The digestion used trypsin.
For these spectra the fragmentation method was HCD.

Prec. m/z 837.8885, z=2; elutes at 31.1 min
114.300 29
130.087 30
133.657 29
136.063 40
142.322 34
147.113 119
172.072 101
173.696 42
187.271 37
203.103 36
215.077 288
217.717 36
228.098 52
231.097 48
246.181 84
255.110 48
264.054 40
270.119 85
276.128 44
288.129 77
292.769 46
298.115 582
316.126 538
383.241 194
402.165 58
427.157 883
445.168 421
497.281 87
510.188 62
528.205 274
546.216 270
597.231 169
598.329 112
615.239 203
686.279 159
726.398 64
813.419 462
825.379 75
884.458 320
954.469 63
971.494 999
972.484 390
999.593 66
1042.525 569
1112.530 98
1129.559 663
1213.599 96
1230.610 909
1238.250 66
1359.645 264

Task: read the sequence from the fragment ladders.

The precursor is at m/z 837.8885, its charge is 2+, and its neutral mass is 1673.762 Da.

y series, read from the C-terminus, starting from water plus a proton (19.018):
y1 147.113: +128.095 = K
y2 246.181: +99.068 = V
y3 383.241: +137.060 = H
y4 497.281: +114.040 = N
y5 598.329: +101.048 = T
y6 726.398: +128.069 = Q
y7 813.419: +87.021 = S
y8 884.458: +71.039 = A
y9 971.494: +87.036 = S
y10 1042.525: +71.031 = A
y11 1129.559: +87.034 = S
y12 1230.610: +101.051 = T
y13 1359.645: +129.035 = E
From: last y ion; to: whole peptide (MH+); difference: 315.12 = possibly E + W (order not shown)

Stepping through the b ions from the N-terminus, beginning from a proton (1.007):
b ion 215.077: +214.070 = an unassigned stretch
b ion 316.126: +101.049 = T
b ion 445.168: +129.042 = E
b ion 546.216: +101.048 = T

From these steps alone: [214.070 Da]TETSASASQTNHVK.

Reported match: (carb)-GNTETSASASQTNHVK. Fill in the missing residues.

- (carb)-GN: calculated 214.070, observed 214.070
Whole peptide: calculated 1673.761 Da, measured 1673.762.

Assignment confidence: firm
Fragment matches:
130.087,y1-17
147.113,y1
203.103,int. TE-28
215.077,b2
231.097,int. TE
246.181,y2
288.129,a3
298.115,b3-18
316.126,b3
383.241,y3
427.157,b4-18
445.168,b4
497.281,y4
528.205,b5-18
546.216,b5
598.329,y5
615.239,b6-18
686.279,b7-18
726.398,y6
813.419,y7
884.458,y8
954.469,y9-17
971.494,y9
1042.525,y10
1112.530,y11-17
1129.559,y11
1230.610,y12
1359.645,y13